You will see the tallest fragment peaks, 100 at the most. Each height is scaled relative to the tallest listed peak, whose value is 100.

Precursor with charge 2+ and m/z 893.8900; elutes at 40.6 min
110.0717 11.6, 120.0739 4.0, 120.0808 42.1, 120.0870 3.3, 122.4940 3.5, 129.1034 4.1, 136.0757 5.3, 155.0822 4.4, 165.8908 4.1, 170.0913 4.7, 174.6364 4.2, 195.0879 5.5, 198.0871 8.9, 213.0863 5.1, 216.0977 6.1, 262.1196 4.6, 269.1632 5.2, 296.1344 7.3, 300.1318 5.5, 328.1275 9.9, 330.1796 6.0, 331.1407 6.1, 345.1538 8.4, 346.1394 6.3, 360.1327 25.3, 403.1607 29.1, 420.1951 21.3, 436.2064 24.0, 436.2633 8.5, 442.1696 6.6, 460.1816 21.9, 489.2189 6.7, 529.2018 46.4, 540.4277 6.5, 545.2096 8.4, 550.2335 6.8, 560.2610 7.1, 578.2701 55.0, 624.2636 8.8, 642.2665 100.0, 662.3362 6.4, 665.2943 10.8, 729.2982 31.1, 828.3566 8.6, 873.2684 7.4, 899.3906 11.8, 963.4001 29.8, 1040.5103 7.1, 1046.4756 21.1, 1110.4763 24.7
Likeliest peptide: QSFGGSLFAYSPGGAHGM(ox) - 0.90
Mods: oxidation on M18
Monoisotopic mass: 1785.7781 Da
Backbone bonds with an ion: 7 of 17
Source protein: AT-rich interactive domain-containing protein 3A (ARID3A, Q99856)
Protein positions: 352-369
Residues the ladder does not order: Q1-S2, F3-L7, A9-Y10, G13-A15, H16-M18
Labelled peaks:
mz,ion
110.0717,immonium H
120.0808,immonium F
136.0757,immonium Y
155.0822,internal-PG
195.0879,internal-HG
198.0871,b2-18
216.0977,b2
262.1196,internal-FGG
296.1344,y3-64
345.1538,b3-18
346.1394,b3-17
360.1327,y3
403.1607,b4-17
460.1816,b5-17
545.2096,y6
578.2701,y7-64
642.2665,y7
729.2982,y8
963.4001,y10
1046.4756,y11-64
1110.4763,y11

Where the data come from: The sample analysed here came from Homo sapiens. Note that fragmentation was by HCD.